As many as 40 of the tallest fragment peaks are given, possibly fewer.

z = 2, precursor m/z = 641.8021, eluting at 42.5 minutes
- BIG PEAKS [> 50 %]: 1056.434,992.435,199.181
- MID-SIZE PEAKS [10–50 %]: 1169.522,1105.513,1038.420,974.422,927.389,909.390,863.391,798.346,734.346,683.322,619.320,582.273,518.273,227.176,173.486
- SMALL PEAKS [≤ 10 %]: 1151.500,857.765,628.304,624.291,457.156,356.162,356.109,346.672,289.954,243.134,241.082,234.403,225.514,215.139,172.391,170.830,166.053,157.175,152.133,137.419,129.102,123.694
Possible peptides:
1) LLEEDTPRYM(ox) [0.99]
Modifications: oxidation on M10
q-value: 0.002
Taxon: Homo sapiens
Observed mass: 1281.590 Da
Interpreted peaks: 992.435: y8-CH4SO, 1056.434: y8, 199.181: a2, 863.391: y7-CH4SO, 582.273: y4, 927.389: y7, 683.322: y5, 798.346: y6, 227.176: b2, 1038.420: y8-H2O, 734.346: y6-CH4SO, 1169.522: y9, 619.320: y5-CH4SO, 1105.513: y9-CH4SO, 518.273: y4-CH4SO, 909.390: y7-H2O, 1151.500: y9-H2O, 243.134: internal LE, 215.139: internal LE-CO, 166.053: y1

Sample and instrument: Origin (species): Homo sapiens. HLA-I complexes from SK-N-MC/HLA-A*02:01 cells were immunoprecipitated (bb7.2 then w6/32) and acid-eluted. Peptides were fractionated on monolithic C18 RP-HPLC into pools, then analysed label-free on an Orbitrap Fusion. Experimental condition: run type: fraction series; strain: SK-N-MC expressing HLA-A*02:01; material: cells; health: Ewing sarcoma; treatment: untreated; extract: HLA class I peptides (bb7.2 immunoprecipitation); fraction: 7. Note that the peptides were measured with no protease digestion. The mass spectrometer was Orbitrap Fusion.